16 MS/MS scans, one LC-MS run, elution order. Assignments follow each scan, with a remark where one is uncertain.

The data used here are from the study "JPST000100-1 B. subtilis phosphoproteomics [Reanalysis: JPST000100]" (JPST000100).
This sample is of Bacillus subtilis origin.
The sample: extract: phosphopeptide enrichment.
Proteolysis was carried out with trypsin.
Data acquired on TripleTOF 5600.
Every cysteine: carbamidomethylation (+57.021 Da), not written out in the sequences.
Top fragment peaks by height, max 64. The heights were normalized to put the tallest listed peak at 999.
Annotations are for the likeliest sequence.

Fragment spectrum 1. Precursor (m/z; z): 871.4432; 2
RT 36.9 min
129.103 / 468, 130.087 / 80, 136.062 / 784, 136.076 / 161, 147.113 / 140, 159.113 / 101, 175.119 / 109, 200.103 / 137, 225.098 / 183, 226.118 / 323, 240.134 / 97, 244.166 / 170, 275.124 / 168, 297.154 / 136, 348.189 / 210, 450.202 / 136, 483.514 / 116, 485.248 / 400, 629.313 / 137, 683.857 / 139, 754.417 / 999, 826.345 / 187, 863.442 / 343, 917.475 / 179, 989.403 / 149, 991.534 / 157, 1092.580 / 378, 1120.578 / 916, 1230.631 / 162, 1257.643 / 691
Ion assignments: y1-H2O at 129.103 | y1-NH3 at 130.087 | imm(Y) at 136.076 | y1 at 147.113 | y3 at 348.189 | y4 at 485.248 | b8 at 991.534 | a9 at 1092.580 | b9 at 1120.578 | b10 at 1257.643
Possible sequences:
1) RLNYFSPIEHHSNK 0.90
Calculated monoisotopic mass: 1740.8696 Da
Precursor error: +1.3 ppm
Backbone bonds with an ion: 5 of 13
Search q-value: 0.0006
Order taken from the database: R1-I8, S12-N13

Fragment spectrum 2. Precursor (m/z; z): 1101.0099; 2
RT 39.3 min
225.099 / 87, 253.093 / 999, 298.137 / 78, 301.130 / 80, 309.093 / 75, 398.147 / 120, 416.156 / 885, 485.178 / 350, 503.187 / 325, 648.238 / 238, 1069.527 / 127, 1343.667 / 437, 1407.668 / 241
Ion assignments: a2 at 225.099 | b2 at 253.093 | internal-HY at 301.130 | b3-H2O at 398.147 | b3 at 416.156 | b4-H2O at 485.178 | b4 at 503.187 | b5-H2O at 648.238 | y13-CH4SO at 1343.667 | y13 at 1407.668
Possible sequences:
1) DHYSYKPAETSM[Oxidation]SAEELVK 0.60

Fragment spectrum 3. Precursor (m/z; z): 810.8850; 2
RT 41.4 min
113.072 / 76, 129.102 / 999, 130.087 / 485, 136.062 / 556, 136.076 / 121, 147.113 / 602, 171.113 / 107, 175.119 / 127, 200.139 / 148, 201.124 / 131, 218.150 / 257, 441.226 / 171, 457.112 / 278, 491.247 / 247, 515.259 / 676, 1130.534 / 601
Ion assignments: y1-H2O at 129.102 | y1-NH3 at 130.087 | y1 at 147.113 | y2-H2O at 200.139 | y2-NH3 at 201.124 | y2 at 218.150 | y5 at 491.247 | b5 at 515.259 | b10 at 1130.534
Possible sequences:
1) RSGVDWNSLDGSEAK 0.90
Calculated monoisotopic mass: 1619.7540 Da
Precursor error: +0.9 ppm
Backbone bonds with an ion: 4 of 14
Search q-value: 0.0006
Order taken from the database: R1-D5, W6-D10, G11-E13

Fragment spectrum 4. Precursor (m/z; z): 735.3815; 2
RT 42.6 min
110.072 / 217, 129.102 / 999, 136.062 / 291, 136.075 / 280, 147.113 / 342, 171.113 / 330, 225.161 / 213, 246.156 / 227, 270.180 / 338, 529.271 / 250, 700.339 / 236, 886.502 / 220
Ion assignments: b2 at 171.113 | y2 at 246.156 | b3 at 270.180 | y5 at 529.271 | y7 at 700.339
Possible sequences:
1) VAVLGCAVNGPGEAR 0.90
Calculated monoisotopic mass: 1468.7456 Da
Precursor error: +1.9 ppm
Backbone bonds with an ion: 5 of 14
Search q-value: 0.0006
Order taken from the database: V1-A2, L4-V8, N9-G10, P11-E13, A14-R15

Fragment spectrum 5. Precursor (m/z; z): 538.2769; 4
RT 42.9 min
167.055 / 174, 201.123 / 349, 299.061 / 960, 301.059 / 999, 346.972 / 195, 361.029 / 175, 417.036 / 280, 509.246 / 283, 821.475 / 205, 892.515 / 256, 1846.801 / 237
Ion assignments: a2 at 201.123 | y4 at 509.246 | y7 at 821.475 | y8 at 892.515
Possible sequences:
1) VENGNEATESVKAAIKNGYR 0.60

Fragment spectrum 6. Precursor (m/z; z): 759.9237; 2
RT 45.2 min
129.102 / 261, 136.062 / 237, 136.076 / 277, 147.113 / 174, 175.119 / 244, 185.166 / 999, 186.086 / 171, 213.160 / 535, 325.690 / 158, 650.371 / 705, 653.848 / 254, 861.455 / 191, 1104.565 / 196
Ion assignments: y1 at 175.119 | a2 at 185.166 | internal-GQ at 186.086 | b2 at 213.160 | y5 at 650.371 | y12(2+) at 653.848 | y7-NH3 at 861.455 | y10-NH3 at 1104.565
Possible sequences:
1) VIGQSGVLDTARFR 0.60

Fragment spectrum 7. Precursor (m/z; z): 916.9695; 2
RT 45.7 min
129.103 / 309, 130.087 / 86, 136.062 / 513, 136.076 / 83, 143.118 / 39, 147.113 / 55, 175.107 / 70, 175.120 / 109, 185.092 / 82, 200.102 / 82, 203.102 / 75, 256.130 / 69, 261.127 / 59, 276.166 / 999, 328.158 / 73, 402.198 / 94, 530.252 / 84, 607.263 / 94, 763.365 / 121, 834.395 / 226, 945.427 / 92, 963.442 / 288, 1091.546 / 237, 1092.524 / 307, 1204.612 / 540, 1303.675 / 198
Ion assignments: a2 at 175.107 | y1 at 175.120 | b2-H2O at 185.092 | internal-AQ at 200.102 | b2 at 203.102 | b3-H2O at 256.130 | y2 at 276.166 | internal-AQQ at 328.158 | b4 at 402.198 | b5 at 530.252 | y5 at 607.263 | y7 at 763.365 | y8 at 834.395 | y9-H2O at 945.427 | y9 at 963.442 | y10 at 1091.546 | y11 at 1204.612 | y12 at 1303.675
Possible sequences:
1) TTAQQVLKEAGVSEDTR 0.99
Calculated monoisotopic mass: 1831.9276 Da
Precursor error: -1.7 ppm
Backbone bonds with an ion: 11 of 16
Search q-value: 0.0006
Order taken from the database: A3-Q4, G11-V12, S13-D15

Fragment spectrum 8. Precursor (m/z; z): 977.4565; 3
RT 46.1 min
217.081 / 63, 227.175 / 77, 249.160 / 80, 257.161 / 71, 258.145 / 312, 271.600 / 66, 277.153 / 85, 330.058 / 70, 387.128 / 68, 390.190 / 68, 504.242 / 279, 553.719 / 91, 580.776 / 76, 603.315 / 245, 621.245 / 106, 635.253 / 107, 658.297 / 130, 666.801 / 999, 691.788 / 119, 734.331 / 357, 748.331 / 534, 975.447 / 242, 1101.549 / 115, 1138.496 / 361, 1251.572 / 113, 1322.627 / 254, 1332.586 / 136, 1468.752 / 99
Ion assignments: internal-SE at 217.081 | b2 at 227.175 | internal-YI-CO at 249.160 | y2-H2O at 257.161 | y2-NH3 at 258.145 | internal-YI at 277.153 | y4 at 504.242 | b10(2+) at 580.776 | y5 at 603.315 | b12-NH3(2+) at 658.297 | b12(2+) at 666.801 | b13(2+) at 748.331 | y8 at 975.447 | y9 at 1138.496 | y10 at 1251.572 | y11 at 1322.627 | b12 at 1332.586
Possible sequences:
1) IINQSNHHSEGDYIALYDEQVNDQK 0.90
Calculated monoisotopic mass: 2929.3478 Da
Precursor error: -0.1 ppm
Backbone bonds with an ion: 10 of 24
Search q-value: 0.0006
Order taken from the database: N3-E10, G11-D12, D18-Q20, N22-K25

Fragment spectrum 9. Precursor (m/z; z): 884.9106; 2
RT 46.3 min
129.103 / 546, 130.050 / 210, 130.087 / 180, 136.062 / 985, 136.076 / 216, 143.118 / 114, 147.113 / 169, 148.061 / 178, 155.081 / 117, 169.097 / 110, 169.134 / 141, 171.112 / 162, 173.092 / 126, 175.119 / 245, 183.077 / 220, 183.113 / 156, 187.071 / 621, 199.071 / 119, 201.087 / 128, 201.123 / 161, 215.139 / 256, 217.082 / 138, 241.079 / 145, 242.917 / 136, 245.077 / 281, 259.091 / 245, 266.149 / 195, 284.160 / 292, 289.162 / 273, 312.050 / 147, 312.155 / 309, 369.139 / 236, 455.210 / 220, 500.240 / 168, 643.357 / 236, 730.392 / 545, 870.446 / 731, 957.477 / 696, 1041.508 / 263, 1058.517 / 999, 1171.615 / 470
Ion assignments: internal-GL-CO at 143.118 | internal-GP at 155.081 | internal-GL at 171.112 | a2 at 173.092 | y1 at 175.119 | b2-H2O at 183.077 | internal-SI-H2O at 183.113 | internal-EG at 187.071 | b2 at 201.087 | internal-SI at 201.123 | internal-LT at 215.139 | y2 at 289.162 | b4-H2O at 369.139 | b5 at 500.240 | y6 at 643.357 | y7 at 730.392 | y9-H3PO4 at 870.446 | y10-H3PO4 at 957.477 | y11-H3PO4 at 1058.517 | y12-H3PO4 at 1171.615
Possible sequences:
1) EAEGLLTSGT[Phospho]SGPSINR 0.75
2) EAEGLLTS[Phospho]GTSGPSINR 0.15
3) EAEGLLTSGTS[Phospho]GPSINR 0.05

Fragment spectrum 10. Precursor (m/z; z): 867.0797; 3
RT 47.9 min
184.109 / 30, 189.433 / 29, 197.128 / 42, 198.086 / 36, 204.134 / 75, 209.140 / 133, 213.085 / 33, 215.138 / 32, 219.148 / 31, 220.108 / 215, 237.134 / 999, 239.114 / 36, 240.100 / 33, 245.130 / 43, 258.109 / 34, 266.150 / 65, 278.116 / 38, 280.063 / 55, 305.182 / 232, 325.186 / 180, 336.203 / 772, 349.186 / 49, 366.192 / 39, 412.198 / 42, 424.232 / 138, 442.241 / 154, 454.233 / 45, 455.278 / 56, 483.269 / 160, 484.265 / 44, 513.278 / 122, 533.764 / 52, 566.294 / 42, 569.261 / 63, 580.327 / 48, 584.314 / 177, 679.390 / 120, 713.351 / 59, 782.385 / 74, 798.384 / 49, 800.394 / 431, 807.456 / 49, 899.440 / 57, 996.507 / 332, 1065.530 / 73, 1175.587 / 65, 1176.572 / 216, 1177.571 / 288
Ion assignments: internal-PV at 197.128 | y2 at 204.134 | a2 at 209.140 | b2 at 237.134 | internal-HT at 239.114 | internal-FP at 245.130 | internal-QE at 258.109 | y3 at 305.182 | internal-PVQ at 325.186 | b3 at 336.203 | y4-H2O at 424.232 | y4 at 442.241 | a4 at 455.278 | b4 at 483.269 | y5 at 513.278 | y6-H2O at 566.294 | b5 at 580.327 | y6 at 584.314 | b6 at 679.390 | y7 at 713.351 | y8-H2O at 782.385 | y8 at 800.394 | b7 at 807.456 | y10 at 996.507 | y11-H3PO4 at 1065.530 | b11-H2O at 1177.571
Possible sequences:
1) VHVFPVQEDGSLQS[Phospho]PVSEAAHTGK 0.95
Calculated monoisotopic mass: 2598.2115 Da
Precursor error: +2.2 ppm
Backbone bonds with an ion: 14 of 23
Order taken from the database: V1-H2, E8-S14, P15-V16, G23-K24

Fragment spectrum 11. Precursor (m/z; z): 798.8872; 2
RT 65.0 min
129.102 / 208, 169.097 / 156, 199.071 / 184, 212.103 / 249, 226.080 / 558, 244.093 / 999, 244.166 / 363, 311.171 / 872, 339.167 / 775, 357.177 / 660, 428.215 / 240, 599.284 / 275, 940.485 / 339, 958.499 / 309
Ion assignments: y1-H2O at 129.102 | internal-PN at 212.103 | b2-H2O at 226.080 | b2 at 244.093 | y2 at 244.166 | b3-H2O at 339.167 | b3 at 357.177 | b4 at 428.215 | y9-H3PO4 at 958.499
Possible sequences:
1) ENIALPNLSSFS[Phospho]PK 0.55
2) ENIALPNLS[Phospho]SFSPK 0.20
3) ENIALPNLSS[Phospho]FSPK 0.20

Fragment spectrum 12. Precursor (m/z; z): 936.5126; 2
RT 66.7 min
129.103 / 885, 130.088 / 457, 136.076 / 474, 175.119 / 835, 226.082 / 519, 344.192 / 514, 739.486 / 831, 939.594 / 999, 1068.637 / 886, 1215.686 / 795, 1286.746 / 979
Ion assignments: y1 at 175.119 | y7 at 739.486 | y9 at 939.594 | y10 at 1068.637 | y11 at 1215.686 | y12 at 1286.746
Possible sequences:
1) TGGGVDVAFEVTGVPVVLR 0.90
Calculated monoisotopic mass: 1871.0153 Da
Precursor error: -2.5 ppm
Backbone bonds with an ion: 6 of 18
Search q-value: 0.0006
Order taken from the database: T1-V7, V11-T12, G13-L18

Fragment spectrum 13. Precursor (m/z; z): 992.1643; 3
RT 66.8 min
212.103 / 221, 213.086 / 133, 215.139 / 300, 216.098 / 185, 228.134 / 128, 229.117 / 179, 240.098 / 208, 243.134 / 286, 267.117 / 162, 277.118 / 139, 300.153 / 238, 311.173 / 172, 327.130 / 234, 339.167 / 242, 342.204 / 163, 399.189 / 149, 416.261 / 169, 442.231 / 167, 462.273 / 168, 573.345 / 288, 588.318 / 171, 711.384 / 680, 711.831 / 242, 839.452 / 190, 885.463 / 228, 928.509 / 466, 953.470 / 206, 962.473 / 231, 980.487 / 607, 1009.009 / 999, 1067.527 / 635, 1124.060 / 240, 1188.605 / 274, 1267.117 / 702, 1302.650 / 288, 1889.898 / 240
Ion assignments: b3 at 300.153 | internal-LEV at 342.204 | b5 at 442.231 | y4 at 573.345 | y12(2+) at 711.831 | y16(2+) at 953.470 | y7-H2O at 962.473 | y7 at 980.487 | y18(2+) at 1067.527 | y19(2+) at 1124.060 | y22(2+) at 1267.117 | y23(2+) at 1302.650
Possible sequences:
1) GLEAASAQLEVIQIEGQAADYEDRIER 0.90
Calculated monoisotopic mass: 2973.4680 Da
Precursor error: +1.0 ppm
Backbone bonds with an ion: 9 of 26
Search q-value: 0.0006
Order taken from the database: G1-E3, S6-Q8, E10-V11, I12-E15, G16-D20, Y21-D23, R24-R27

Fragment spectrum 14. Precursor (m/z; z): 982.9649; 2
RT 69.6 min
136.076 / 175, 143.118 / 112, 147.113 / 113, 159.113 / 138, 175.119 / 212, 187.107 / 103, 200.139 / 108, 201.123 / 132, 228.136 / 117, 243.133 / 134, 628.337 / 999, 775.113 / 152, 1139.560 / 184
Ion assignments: a2 at 159.113 | y1 at 175.119 | b2 at 187.107 | internal-NI-CO at 200.139 | internal-NI at 228.136 | internal-EL at 243.133 | y5 at 628.337 | y10-H3PO4 at 1139.560
Possible sequences:
1) SVEELVADLDS[Phospho]VPENIR 0.90
Calculated monoisotopic mass: 1963.9140 Da
Precursor error: +0.7 ppm
Backbone bonds with an ion: 3 of 16
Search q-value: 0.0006
Order taken from the database: S1-V2, E3-V12, P13-I16

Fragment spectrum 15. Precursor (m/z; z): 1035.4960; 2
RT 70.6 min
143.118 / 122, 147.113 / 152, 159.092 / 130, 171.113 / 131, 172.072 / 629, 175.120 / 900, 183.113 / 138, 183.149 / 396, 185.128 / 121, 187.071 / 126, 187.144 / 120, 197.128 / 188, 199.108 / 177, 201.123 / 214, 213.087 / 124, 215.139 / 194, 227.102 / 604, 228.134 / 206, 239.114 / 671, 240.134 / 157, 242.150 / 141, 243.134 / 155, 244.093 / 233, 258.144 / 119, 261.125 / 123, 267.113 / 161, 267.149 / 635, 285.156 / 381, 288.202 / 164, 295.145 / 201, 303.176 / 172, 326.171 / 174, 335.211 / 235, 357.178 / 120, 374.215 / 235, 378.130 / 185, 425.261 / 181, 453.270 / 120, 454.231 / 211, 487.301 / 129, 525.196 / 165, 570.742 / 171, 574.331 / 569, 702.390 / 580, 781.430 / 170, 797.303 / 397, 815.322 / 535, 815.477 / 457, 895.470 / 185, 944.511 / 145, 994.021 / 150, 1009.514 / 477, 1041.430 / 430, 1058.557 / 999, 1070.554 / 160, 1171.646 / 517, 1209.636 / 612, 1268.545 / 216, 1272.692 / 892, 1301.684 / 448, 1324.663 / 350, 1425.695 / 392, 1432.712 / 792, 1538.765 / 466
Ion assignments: y1 at 175.120 | a2 at 267.149 | b2 at 295.145 | y2 at 303.176 | internal-INE at 357.178 | y3 at 374.215 | internal-FDD at 378.130 | y4 at 487.301 | b4 at 525.196 | y5 at 574.331 | y6 at 702.390 | y7 at 815.477 | y8 at 944.511 | y9 at 1058.557 | y10 at 1171.646 | y11 at 1272.692 | y12 at 1432.712
Possible sequences:
1) FFDDLCTINEIQSLAQR 0.90
Calculated monoisotopic mass: 2068.9888 Da
Precursor error: -5.5 ppm
Backbone bonds with an ion: 14 of 16
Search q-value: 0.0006
Order taken from the database: none
Further peaks fit a co-eluting peptide: THESDTGSPEVQIAILTDSINNLNEHLR/3 at m/z 1035.18, with b2 at 239.114 | y2 at 288.202 | y3 at 425.261 | y6 at 781.430 | b8 at 815.322 | y7 at 895.470 | y8 at 1009.514 | y10 at 1209.636 | b12 at 1268.545 | y11 at 1324.663

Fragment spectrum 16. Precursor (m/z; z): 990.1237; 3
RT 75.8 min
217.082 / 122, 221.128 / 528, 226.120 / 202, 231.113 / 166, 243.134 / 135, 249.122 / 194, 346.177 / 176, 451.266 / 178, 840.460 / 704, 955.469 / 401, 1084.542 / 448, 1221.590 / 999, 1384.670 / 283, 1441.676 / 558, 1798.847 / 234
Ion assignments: internal-TD at 217.082 | a2 at 221.128 | b2-H2O at 231.113 | internal-EL at 243.134 | b2 at 249.122 | y3 at 451.266 | y6 at 840.460 | y7 at 955.469 | y8 at 1084.542 | y9 at 1221.590 | y10 at 1384.670 | y11 at 1441.676 | y14 at 1798.847
Possible sequences:
1) FTDSDLSYLQDELGYHEDFIEYLR 0.90
Calculated monoisotopic mass: 2967.3450 Da
Precursor error: +1.4 ppm
Backbone bonds with an ion: 9 of 23
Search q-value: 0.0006
Order taken from the database: F1-T2, D3-Q10, D11-L13, F19-E21, Y22-R24